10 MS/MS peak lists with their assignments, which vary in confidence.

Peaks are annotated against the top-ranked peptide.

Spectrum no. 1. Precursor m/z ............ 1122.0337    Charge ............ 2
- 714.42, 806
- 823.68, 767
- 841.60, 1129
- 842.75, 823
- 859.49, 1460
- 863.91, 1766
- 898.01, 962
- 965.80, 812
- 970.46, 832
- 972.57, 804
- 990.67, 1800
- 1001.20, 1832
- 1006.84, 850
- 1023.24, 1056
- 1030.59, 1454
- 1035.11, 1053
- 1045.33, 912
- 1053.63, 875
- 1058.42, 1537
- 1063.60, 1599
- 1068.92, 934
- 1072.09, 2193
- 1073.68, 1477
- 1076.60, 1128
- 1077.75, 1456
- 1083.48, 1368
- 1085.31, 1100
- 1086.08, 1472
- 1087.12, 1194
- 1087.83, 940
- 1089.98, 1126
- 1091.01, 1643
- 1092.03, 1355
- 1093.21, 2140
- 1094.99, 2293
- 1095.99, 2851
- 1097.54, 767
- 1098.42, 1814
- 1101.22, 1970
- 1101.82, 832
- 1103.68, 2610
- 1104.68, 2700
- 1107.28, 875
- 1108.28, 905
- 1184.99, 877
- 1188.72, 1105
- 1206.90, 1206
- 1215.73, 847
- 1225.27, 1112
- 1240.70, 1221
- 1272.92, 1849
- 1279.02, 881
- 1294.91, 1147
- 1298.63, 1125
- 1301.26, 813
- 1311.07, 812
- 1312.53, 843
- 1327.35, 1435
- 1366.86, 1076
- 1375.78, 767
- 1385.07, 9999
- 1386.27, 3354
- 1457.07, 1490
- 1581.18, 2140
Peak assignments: y(12) = 1385.07, y(19)(2+) = 972.57, y(20)(2+) = 1001.20, b(13) = 1053.63, b(11) or y(7)-H2O = 859.49, y(12) iso1 = 1386.27
Leading candidate: GANGSADSGAAPPALEEPEYLAR, medium

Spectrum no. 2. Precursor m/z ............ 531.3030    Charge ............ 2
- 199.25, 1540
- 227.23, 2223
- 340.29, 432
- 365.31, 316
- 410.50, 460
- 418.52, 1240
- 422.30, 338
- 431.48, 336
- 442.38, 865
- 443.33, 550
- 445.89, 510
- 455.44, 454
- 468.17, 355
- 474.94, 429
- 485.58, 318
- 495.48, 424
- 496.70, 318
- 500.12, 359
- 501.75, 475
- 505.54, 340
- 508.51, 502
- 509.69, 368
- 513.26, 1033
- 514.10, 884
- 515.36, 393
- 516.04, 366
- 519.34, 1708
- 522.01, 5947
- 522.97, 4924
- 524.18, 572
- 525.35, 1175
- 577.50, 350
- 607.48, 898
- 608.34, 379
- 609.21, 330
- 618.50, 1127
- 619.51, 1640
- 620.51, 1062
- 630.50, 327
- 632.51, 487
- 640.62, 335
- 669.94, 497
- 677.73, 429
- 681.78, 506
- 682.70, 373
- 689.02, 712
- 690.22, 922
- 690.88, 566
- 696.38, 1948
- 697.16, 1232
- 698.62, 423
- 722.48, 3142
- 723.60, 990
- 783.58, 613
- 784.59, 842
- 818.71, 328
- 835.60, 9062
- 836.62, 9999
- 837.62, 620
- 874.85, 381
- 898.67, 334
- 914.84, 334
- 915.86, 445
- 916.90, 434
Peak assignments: y(3) = 422.30, y(5) = 607.48, y(6) = 722.48, y(7) = 835.60, y(7)(2+) = 418.52, b(2) = 227.23, b(3) = 340.29, b(4) = 455.44, b(6) = 640.62, y(4)-NH3 = 519.34, b(5)-H2O = 508.51, b(8)-NH3 = 898.67, a(2) = 199.25, precursor-H2O(2+) = 522.01, y(5) iso1 = 608.34, y(6) iso1 = 723.60
Leading candidate: LLLDANFQK, medium

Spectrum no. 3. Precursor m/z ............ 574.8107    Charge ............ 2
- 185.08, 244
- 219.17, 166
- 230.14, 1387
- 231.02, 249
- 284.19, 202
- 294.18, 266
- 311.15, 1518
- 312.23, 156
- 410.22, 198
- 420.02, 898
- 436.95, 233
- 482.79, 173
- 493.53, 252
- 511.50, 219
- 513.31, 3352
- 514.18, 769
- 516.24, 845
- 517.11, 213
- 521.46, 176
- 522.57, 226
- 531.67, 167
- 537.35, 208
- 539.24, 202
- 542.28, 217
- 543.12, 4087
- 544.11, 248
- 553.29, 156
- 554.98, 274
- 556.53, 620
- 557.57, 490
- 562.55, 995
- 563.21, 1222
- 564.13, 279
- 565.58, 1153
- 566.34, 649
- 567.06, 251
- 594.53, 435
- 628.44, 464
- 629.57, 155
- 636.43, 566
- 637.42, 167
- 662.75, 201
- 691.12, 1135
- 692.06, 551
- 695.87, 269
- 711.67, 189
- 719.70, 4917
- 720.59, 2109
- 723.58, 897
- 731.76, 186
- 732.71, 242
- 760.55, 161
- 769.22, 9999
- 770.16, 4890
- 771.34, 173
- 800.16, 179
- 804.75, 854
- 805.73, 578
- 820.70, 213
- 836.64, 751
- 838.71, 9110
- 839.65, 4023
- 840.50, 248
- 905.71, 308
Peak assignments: y(4) = 513.31, y(5) = 628.44, y(7) = 838.71, y(7)(2+) = 420.02, b(2) = 311.15, b(5) = 636.43, b(7) = 905.71, y(6)-H2O = 723.58, y(7)-H2O = 820.70, y(4) iso1 = 514.18, y(5) iso1 = 629.57, b(5) iso1 = 637.42, y(7) iso1 = 839.65
Leading candidate: YM[+15.9949]PLDLRPK, low

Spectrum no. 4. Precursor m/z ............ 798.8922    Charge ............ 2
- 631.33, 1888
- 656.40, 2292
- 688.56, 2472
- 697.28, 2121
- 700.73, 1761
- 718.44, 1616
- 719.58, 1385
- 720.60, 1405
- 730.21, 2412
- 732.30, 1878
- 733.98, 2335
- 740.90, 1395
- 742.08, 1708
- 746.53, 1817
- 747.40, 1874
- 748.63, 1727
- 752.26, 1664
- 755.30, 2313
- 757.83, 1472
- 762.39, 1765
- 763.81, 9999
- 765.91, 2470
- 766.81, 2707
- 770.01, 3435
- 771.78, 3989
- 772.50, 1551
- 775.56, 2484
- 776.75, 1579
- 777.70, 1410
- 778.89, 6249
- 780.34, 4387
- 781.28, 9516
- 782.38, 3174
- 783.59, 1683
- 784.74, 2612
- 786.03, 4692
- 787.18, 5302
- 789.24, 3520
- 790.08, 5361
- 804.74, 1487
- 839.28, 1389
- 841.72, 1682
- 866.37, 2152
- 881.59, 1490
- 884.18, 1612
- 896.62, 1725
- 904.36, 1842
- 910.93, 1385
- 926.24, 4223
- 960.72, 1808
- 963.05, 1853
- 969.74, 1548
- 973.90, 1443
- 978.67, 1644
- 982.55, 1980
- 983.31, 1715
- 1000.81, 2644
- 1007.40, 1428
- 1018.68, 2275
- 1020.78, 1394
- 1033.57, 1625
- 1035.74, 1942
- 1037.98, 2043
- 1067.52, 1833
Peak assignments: nothing assigned
Leading candidate: no confident match

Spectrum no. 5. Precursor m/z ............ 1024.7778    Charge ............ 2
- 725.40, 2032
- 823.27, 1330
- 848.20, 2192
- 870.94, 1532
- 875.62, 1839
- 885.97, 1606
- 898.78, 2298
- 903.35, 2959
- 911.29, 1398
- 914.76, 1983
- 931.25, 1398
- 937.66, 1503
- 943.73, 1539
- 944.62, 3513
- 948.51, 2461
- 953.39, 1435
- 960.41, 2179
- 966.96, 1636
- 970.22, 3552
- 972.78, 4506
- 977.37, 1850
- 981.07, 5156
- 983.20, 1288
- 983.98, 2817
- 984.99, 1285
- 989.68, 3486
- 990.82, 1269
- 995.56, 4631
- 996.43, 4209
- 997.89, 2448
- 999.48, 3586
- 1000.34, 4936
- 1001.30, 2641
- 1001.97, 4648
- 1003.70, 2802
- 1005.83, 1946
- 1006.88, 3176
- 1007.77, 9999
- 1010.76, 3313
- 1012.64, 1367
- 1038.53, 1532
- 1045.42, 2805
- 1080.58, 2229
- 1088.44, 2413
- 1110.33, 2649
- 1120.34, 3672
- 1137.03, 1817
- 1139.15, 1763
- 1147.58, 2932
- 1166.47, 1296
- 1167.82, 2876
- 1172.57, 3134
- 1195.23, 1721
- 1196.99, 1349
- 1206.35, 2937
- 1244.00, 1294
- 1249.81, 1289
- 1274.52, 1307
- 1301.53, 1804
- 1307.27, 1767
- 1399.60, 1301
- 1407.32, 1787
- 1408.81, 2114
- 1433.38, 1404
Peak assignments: nothing assigned
Leading candidate: no peptide assigned

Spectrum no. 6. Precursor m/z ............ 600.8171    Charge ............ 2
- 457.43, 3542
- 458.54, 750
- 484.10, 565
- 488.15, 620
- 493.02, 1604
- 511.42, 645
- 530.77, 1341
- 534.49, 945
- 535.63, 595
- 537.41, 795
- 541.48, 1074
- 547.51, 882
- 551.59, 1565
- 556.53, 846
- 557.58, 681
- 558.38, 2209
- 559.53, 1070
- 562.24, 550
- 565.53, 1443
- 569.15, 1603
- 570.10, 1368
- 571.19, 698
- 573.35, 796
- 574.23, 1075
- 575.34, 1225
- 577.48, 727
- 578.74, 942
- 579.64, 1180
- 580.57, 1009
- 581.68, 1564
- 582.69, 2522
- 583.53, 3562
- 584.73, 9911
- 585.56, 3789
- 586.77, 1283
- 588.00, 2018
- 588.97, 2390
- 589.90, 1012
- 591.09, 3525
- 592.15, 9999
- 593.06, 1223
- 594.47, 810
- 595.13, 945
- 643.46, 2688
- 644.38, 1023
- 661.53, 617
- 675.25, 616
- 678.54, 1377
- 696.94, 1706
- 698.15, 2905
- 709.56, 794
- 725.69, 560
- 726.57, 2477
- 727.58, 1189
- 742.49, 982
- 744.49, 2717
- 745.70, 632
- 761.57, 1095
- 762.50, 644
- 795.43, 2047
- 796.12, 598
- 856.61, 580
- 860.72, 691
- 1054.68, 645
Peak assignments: y(4) = 457.43, y(5) = 556.53, y(6) = 643.46, y(7) = 742.49, y(8) = 856.61, y(9)(2+) = 493.02, b(5) = 558.38, b(7) = 744.49, b(10) = 1054.68, precursor-H2O(2+) = 592.15, y(4) iso1 = 458.54, b(5) iso1 = 559.53, y(6) iso1 = 644.38
Leading candidate: SEQNVSVPVNK, fairly high
Calculated monoisotopic mass: 1199.6146 Da | Precursor mass error: +4.2 ppm | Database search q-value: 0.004 | Residues whose order the peaks leave open: S1-E2, P8-N10

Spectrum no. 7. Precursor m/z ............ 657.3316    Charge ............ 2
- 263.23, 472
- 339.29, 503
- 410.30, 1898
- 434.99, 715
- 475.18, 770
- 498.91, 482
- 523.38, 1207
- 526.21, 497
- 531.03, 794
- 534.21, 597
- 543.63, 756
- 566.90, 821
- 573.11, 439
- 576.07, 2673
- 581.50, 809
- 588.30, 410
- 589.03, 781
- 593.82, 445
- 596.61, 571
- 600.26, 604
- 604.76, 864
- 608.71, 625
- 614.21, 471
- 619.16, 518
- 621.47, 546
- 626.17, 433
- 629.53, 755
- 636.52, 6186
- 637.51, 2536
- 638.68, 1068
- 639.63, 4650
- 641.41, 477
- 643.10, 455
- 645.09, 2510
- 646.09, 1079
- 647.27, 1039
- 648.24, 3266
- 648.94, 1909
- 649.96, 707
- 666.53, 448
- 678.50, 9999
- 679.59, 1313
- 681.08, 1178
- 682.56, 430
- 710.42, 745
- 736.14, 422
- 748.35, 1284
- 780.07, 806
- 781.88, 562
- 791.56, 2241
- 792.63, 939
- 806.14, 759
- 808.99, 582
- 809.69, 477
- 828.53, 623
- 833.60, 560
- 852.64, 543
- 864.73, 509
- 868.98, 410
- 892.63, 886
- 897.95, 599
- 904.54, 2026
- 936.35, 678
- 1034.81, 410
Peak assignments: y(4) = 581.50, y(5) = 678.50, y(6) = 791.56, y(7) = 904.54, b(2) = 263.23, b(3) = 410.30, b(4) = 523.38, b(5) = 636.52, precursor-H2O(2+) = 648.24, b(5) iso1 = 637.51, y(5) iso1 = 679.59, y(6) iso1 = 792.63
Leading candidate: DFFLIPENYR, fairly high
Calculated monoisotopic mass: 1312.6452 Da | Precursor mass error: +2.6 ppm | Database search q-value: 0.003 | Residues whose order the peaks leave open: D1-F2, E7-R10

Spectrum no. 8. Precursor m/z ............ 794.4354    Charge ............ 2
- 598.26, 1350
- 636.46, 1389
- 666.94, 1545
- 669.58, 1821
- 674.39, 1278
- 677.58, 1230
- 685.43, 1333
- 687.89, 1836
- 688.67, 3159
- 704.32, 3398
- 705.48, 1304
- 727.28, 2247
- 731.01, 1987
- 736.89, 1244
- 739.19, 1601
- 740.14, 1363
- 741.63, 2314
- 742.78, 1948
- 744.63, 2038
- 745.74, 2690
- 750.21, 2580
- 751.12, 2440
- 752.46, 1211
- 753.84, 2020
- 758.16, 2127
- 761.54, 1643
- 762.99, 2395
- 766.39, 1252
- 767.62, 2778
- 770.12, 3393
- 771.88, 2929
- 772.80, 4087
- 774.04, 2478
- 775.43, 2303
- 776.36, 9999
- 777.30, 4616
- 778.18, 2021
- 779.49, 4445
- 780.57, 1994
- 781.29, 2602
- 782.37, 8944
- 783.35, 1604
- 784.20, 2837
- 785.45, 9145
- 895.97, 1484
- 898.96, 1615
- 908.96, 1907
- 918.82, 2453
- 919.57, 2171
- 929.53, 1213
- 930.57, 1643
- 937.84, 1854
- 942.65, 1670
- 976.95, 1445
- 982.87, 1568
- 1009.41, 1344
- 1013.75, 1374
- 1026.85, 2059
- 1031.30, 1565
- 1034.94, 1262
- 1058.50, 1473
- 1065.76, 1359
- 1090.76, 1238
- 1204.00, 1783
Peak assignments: y(10) = 1090.76, y(13)(2+) = 688.67, precursor-H2O(2+) = 785.45
Leading candidate: VLGDLGDLQDSSIKK, low

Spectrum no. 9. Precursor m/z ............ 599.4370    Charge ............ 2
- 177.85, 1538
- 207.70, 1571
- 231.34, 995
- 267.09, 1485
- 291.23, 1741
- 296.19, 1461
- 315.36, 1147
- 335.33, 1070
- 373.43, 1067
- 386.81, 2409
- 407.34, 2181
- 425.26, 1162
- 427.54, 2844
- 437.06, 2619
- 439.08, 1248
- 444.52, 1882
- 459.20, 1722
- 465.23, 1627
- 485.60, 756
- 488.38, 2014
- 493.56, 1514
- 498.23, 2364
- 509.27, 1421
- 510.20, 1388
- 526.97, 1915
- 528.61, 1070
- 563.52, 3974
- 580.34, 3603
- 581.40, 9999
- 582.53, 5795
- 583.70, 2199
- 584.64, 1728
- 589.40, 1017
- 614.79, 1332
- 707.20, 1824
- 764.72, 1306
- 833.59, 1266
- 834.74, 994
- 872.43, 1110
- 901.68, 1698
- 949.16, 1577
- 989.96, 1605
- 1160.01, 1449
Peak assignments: nothing assigned
Leading candidate: unidentified

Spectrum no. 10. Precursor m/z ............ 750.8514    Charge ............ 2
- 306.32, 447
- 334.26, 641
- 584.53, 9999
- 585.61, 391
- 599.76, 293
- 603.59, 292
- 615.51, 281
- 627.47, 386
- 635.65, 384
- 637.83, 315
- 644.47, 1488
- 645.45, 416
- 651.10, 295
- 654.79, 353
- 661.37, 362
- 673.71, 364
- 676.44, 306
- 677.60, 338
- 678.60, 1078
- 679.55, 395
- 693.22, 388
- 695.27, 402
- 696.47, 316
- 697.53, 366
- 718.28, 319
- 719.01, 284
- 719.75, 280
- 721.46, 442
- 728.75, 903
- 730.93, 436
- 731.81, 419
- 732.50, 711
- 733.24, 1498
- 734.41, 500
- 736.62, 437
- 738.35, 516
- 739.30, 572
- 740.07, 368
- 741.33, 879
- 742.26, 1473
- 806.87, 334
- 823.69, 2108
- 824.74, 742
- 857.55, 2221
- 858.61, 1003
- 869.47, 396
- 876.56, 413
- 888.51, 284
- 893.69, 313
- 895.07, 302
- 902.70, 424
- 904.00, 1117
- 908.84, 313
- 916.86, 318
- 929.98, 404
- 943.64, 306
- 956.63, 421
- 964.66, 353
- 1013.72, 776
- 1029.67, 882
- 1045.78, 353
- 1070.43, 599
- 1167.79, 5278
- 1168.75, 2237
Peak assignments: y(7) = 857.55, y(8) = 956.63, y(10) = 1167.79, y(10)(2+) = 584.53, b(2) = 334.26, b(5) = 644.47, b(6) = 741.33, b(7) = 888.51, b(5)-NH3 = 627.47, a(2) = 306.32, precursor-H2O(2+) = 742.26, b(5) iso1 = 645.45, y(7) iso1 = 858.61, y(10) iso1 = 1168.75
Leading candidate: FWPNVPM[+15.9949]FFDGK, medium

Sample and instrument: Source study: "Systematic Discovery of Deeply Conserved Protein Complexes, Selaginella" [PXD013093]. The biological material was derived from Selaginella moellendorffii. Digested with trypsin. The instrument was Orbitrap Fusion Lumos. Expect fragment mass errors of up to 0.5 m/z.